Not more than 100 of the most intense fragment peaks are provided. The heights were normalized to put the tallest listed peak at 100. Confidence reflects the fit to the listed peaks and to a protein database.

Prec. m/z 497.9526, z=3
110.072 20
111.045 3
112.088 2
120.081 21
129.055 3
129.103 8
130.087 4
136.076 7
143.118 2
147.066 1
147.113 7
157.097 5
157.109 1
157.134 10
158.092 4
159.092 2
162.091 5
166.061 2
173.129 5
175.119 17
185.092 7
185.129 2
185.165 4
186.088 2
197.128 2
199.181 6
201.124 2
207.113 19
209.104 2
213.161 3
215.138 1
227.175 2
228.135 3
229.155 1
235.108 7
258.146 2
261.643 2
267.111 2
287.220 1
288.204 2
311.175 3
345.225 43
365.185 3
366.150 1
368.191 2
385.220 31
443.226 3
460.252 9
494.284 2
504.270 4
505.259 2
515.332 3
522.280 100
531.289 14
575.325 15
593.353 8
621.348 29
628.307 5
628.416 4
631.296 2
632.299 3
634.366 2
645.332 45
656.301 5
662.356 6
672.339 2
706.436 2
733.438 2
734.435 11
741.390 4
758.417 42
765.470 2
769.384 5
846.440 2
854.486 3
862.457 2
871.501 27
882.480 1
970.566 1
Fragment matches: 175.119 y1, 288.204 y2, 345.225 y3, 460.252 y4, 531.289 y5, 645.332 y6, 758.417 y7, 871.501 y8, 970.566 y9, 385.220 b3, 522.280 b4, 261.643 b4^2+, 621.348 b5, 311.175 b5^2+, 734.435 b6, 157.109 y1-H2O, 158.092 y1-NH3, 443.226 y4-NH3, 628.307 y6-NH3, 741.390 y7-NH3, 368.191 b3-NH3, 504.270 b4-H2O, 494.284 a4, 593.353 a5, 706.436 a6, 185.165 internal-VL-CO, 186.088 internal-NA, 199.181 internal-LL-CO, 213.161 internal-VL, 227.175 internal-LL, 228.135 internal-LN, 110.072 immonium H, 112.088 immonium R-NH3
Top hit: RIDHVLLNADGIR
Conf.: 99%
Formula: C64H110N22O19 | Precursor mass error: +2.8 ppm | Share of listed intensity explained: 70% | Bond coverage: 10 of 12 | Taxon: Homo sapiens | Measured neutral mass: 1490.836 Da | Residues whose order the peaks leave open: R1-D3

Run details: Sample species: Homo sapiens. Sample details: strain: HEK293T; material: cells; method: Q Exactive, data-dependent MS/MS. Enzyme used for proteolysis: trypsin. The method of fragmentation was HCD.